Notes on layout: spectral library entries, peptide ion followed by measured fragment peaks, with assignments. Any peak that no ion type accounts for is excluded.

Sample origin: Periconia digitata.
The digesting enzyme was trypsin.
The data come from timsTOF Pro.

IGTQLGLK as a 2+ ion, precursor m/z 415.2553
317.214 3 y3
400.212 2 b4
412.252 2 internal QLGL
430.299 7 y4
542.327 1 a6
552.313 4 b6-H2O
558.355 4 y5
570.320 3 b6
641.394 2 y6-H2O
659.402 23 y6
698.415 18 y7-H2O
716.426 100 y7
Probability: 99%

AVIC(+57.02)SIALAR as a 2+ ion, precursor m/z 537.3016
395.714 4 y7++
430.274 12 y4
452.249 9 y8++
513.246 5 b5-H2O
531.265 4 b5
543.355 4 y5
630.390 48 y6
773.383 4 y7-NH3
790.414 100 y7
885.498 7 y8-H2O
903.509 74 y8
Probability: 99%

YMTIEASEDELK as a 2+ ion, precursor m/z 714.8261
267.113 16 a2
295.107 12 b2
378.147 9 b3-H2O
396.156 10 b3
461.147 2 internal SEDE
475.219 2 internal MTIE
491.227 12 b4-H2O
504.262 5 y4
615.296 3 y5-H2O
620.272 7 b5-H2O
633.302 10 y5
638.283 3 b5
720.335 28 y6
791.373 58 y7
902.403 9 y8-H2O
920.416 100 y8
1033.503 47 y9
1116.521 9 y10-H2O
1134.547 89 y10
1247.569 13 y11-H2O
1265.585 7 y11
1428.643 30 precursor
Probability: 99%

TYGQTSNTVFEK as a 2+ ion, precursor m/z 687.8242
237.119 13 a2
423.225 7 y3
450.196 3 b4
522.290 4 y4
546.765 5 y10-H2O++
678.816 14 precursor-H2O++
737.376 7 y6
824.409 17 y7
925.455 40 y8
934.422 4 b9-H2O
1053.500 3 y9
1054.503 5 y9 13C
1093.503 4 y10-NH3
1110.534 63 y10
1273.593 17 y11
1374.641 100 precursor
Probability: 99%